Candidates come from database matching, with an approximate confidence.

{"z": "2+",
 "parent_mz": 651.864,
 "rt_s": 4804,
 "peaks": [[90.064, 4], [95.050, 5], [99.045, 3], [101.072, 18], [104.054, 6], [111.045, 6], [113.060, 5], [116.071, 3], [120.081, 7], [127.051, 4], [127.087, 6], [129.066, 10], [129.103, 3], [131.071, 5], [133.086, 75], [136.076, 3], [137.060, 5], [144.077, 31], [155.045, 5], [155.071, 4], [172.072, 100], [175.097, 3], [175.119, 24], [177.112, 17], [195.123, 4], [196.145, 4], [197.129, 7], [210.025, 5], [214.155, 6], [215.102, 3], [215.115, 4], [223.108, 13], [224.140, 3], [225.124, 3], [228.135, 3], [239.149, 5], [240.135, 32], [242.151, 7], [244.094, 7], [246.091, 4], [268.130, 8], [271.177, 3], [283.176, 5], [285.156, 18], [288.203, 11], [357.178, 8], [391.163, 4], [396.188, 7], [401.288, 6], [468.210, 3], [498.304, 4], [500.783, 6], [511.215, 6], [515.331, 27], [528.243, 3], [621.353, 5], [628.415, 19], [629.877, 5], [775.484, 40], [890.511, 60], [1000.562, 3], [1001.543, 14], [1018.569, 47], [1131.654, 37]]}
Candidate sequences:
- (+43.01)-QIQDFINLLR (prob. 75%)
Neutral mass: 1301.713 Da
Peak labels: 172.07 b1 | 890.51 y7 | 1018.57 y8 | 775.48 y6 | 1131.65 y9 | 144.08 a1 | 515.33 y4 | 175.12 y1 | 628.42 y5 | 101.07 imm Q | 285.16 b2 | 1001.54 y8-NH3 | 288.20 y2 | 357.18 internal IQD | 268.13 b2-NH3 | 120.08 imm F | 396.19 b3-NH3 | 244.09 internal QD | 242.15 internal IQ | 401.29 y3 | 214.16 internal IQ-CO | 511.22 b4-NH3 | 500.78 y8-H2O++ | 498.30 y4-NH3 | 391.16 internal QDF | 228.14 internal IN | 528.24 b4 | 1000.56 y8-H2O | 271.18 y2-NH3

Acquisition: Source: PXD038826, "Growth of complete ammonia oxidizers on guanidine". Origin (species): Candidatus Nitrospira inopinata. Cleavage enzyme: trypsin. The peptide ions were fragmented by HCD; the mass spectrometer was Q Exactive HF.